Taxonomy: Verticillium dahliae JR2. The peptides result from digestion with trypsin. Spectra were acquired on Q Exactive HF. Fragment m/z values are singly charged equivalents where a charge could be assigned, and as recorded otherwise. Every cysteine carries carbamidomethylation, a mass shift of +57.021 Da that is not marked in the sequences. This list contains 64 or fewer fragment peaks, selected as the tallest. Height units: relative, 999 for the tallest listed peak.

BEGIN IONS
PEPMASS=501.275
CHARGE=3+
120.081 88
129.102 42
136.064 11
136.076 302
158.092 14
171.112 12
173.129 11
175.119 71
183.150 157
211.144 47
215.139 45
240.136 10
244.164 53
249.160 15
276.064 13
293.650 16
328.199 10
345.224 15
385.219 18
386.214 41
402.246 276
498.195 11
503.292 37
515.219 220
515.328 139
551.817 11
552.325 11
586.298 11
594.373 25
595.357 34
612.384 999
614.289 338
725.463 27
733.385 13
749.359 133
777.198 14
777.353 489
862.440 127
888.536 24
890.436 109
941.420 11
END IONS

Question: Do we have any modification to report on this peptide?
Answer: None to report.

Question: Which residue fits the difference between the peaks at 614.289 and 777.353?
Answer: The residue matching the gap of 163.064 is tyrosine (Y), residue mass 163.063.

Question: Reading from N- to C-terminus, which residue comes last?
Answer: Residue: arginine (R).

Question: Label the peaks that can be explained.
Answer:
| m/z | ion |
|---|---|
| 136.076 | imm. Y |
| 158.092 | y1-NH3 |
| 171.112 | int. IG |
| 175.119 | y1 |
| 183.150 | int. LP-CO |
| 211.144 | int. LP |
| 328.199 | y3-NH3 |
| 345.224 | y3 |
| 385.219 | y4-NH3 |
| 402.246 | y4 |
| 498.195 | b4-NH3 |
| 515.219 | b4 |
| 515.328 | y5 |
| 551.817 | y10^2 |
| 586.298 | a5 |
| 595.357 | y6-NH3 |
| 612.384 | y6 |
| 614.289 | b5 |
| 725.463 | y7 |
| 749.359 | a6 |
| 777.353 | b6 |
| 862.440 | a7 |
| 888.536 | y8 |
| 890.436 | b7 |

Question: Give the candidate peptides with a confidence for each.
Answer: RDQDVYLPIGGLR
Estimated confidence: 99%

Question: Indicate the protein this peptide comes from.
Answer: Aminopeptidase (BJF96_g7534, A0AA45AK47), residues 841 to 853; it is shared, with other genes numbering 1.

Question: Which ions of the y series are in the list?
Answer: y1, y3, y4, y5, y6, y7, y8 and y10.